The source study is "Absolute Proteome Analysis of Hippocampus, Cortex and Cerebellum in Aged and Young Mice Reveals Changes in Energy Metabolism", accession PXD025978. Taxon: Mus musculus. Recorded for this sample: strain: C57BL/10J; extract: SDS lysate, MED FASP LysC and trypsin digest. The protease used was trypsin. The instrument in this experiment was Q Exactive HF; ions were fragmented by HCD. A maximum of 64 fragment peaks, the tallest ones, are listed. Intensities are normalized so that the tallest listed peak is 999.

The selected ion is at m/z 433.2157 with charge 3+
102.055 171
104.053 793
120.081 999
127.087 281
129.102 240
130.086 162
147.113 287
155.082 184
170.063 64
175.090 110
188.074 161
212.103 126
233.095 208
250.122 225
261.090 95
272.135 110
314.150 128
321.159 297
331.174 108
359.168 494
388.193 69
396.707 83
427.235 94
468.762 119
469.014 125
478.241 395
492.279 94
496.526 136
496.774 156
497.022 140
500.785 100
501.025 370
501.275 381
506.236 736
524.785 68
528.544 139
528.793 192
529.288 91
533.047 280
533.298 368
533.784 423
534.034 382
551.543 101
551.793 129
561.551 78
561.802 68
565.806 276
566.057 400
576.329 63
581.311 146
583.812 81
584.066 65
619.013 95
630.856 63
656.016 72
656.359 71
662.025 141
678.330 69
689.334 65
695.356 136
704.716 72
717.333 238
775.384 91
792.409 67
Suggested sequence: RDSFPNFLACK
Confidence in the match: 99%
Mods: none
Molecular formula: C58H88N16O16S
Error: -2.5 ppm
Explained intensity: 41%
Bonds covered: 8 of 10
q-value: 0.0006
Source protein: NADH dehydrogenase [ubiquinone] 1 beta subcomplex subunit 7 (Ndufb7, Q9CR61)
Protein's organism: Mus musculus
Observed mass: 1296.625 Da
Residues whose order the peaks leave open: R1-D2, F7-L8
Ions assigned: 120.081: Imm-F, 506.236: b(4), 359.168: b(3), 478.241: a(4), 321.159: y(3), 147.113: y(1), 129.102: y(1)-H2O, 717.333: b(6), 250.122: y(2), 233.095: y(2)-NH3, 130.086: y(1)-NH3, 581.311: y(5), 695.356: y(6), 272.135: b(2), 331.174: a(3), 775.384: y(7)-NH3, 396.707: y(7) 2+, 678.330: y(6)-NH3, 388.193: y(7)-NH3 2+, 792.409: y(7), 689.334: a(6)